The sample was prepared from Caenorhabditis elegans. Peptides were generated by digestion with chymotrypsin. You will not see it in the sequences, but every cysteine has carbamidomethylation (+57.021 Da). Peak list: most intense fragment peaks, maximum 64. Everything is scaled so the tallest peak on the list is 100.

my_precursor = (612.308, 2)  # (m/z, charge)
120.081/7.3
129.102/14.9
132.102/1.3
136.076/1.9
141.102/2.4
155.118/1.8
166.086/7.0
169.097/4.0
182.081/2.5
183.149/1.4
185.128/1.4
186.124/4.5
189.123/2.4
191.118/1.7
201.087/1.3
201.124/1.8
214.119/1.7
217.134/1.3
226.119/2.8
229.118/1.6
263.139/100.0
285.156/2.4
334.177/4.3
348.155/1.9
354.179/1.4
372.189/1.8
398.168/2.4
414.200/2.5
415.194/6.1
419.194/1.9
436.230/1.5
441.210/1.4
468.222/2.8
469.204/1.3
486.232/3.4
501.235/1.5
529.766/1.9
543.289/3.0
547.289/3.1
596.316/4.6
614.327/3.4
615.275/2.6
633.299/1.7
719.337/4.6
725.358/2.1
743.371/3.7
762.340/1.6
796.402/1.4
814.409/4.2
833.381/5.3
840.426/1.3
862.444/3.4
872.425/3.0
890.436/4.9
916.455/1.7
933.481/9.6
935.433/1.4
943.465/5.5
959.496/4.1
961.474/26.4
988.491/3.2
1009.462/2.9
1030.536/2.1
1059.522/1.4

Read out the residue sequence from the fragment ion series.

The precursor at m/z 612.308, charge 2+, has a neutral mass of 1222.601 Da.

y ladder, starting at 19.018 for water plus a proton, read from the C-terminus:
y1 166.086: +147.068 = F
y2 263.139: +97.053 = P
y3 334.177: +71.038 = A
Step from the last y ion to MH+: 889.43 = an unread stretch

b ions in order from the N-terminus, measured from a proton (1.007):
b ion 415.194: +414.187 = an unread stretch
b ion 543.289: +128.095 = K
b ion 614.327: +71.038 = A
b ion 743.371: +129.044 = E
b ion 890.436: +147.065 = F
b ion 961.474: +71.038 = A
Remainder from the last b ion to MH+ minus water: 244.12 = a mass that would fit F + P, or L/I + M

These steps get as far as <414.187>KAEFAPF, leaving the gaps open.

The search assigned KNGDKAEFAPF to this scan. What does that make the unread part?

KNGD accounts for the 414.187 gap (calc. 414.186).
Its calculated mass is 1222.598 Da, and the precursor gives 1222.601.

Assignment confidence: secure
Annotation: 120.081: immonium F, 141.102: int. AP-CO, 166.086: y1+, 169.097: int. AP, 201.087: int. AE, 226.119: b2-NH3+, 263.139: y2+, 334.177: y3+, 348.155: int. AEF, 372.189: b7++, 398.168: b4-NH3+, 415.194: b4+, 419.194: int. AEFA, 529.766: b10++, 543.289: b5+, 596.316: b6-H2O+, 614.327: b6+, 725.358: b7-H2O+, 743.371: b7+, 862.444: a8+, 872.425: b8-H2O+, 890.436: b8+, 933.481: a9+, 943.465: b9-H2O+, 961.474: b9+